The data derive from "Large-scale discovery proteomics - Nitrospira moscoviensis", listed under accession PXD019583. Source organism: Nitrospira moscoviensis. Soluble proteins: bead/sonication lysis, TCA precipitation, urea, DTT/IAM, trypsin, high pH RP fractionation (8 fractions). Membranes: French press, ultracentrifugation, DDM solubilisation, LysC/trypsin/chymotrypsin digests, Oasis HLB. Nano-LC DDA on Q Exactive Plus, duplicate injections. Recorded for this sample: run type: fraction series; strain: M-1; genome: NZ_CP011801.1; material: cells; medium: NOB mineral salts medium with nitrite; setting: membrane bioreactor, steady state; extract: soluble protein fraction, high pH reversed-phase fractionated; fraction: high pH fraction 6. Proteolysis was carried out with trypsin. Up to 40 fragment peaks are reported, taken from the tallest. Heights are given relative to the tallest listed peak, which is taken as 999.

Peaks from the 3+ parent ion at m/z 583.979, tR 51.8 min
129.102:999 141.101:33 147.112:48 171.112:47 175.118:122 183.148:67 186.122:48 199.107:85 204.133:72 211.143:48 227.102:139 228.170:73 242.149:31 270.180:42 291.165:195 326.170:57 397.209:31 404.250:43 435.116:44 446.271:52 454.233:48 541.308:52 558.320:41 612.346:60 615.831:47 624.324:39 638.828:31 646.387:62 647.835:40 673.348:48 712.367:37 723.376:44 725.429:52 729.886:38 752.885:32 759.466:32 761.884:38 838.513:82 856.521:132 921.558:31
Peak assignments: y1 +K at 147.112, y2 +G at 204.133, y3 +S at 291.165, y4 +I at 404.250, y5 +H at 541.308, y6 +A at 612.346, y7 +L at 725.429, y8 +I at 838.513, y12^2 at 647.835, y14^2 +LD at 761.884, b2 +VK at 228.170, y1-H2O at 129.102, y2-H2O at 186.122, y12-CH4SO^2 at 615.831, y12-H2O^2 at 638.828, y14-CH4SO^2 at 729.886, y14-H2O^2 at 752.885, b2-NH3 at 211.143
Candidate peptides: {"VKLDN(deam)GHM(ox)ILAHISGK": "95%"}
Calculated mass: 1748.9243 Da | Protein match: Translation initiation factor IF-1 (infA, A0A0K2GAM5) | Position in protein: 24-39